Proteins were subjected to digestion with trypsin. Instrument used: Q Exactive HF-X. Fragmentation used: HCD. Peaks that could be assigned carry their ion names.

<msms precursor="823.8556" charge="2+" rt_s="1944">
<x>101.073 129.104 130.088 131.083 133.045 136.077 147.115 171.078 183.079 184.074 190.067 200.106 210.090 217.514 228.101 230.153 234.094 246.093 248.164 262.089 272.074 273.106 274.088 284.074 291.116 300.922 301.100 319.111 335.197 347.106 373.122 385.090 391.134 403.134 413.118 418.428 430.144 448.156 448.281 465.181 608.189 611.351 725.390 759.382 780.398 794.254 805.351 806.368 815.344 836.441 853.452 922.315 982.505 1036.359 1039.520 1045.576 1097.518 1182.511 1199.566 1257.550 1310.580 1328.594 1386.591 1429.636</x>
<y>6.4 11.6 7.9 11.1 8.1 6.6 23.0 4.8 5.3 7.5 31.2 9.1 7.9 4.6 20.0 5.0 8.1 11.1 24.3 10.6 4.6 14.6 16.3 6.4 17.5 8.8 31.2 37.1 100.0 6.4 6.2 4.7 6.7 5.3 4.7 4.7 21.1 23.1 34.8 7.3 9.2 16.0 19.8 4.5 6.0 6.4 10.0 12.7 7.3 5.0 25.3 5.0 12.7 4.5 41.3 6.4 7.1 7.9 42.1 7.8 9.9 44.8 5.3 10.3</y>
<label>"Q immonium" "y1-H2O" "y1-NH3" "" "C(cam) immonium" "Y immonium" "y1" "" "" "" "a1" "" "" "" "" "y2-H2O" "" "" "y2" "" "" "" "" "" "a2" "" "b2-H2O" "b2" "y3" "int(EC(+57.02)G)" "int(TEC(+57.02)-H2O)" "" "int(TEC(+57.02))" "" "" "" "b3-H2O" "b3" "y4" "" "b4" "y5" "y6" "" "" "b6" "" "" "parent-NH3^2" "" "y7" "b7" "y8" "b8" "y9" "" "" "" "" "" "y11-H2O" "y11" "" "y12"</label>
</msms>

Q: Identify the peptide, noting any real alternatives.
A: (+57.02)-C(+57.02)TEC(+57.02)GEQNYISTK (prob. 90%)

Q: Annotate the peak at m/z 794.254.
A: The signal at m/z 794.254 corresponds to b6, namely the first 6 residues (CTECGE), charge 1+.

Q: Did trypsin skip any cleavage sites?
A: Missed cleavages: none.

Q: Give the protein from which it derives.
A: Large ribosomal subunit protein bL33 (rpmG, A0A1D2L7K7, Brochothrix thermosphacta), residues 9 to 21.

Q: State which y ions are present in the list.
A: y1, y2, y3, y4, y5, y6, y7, y8, y9, y11 and y12.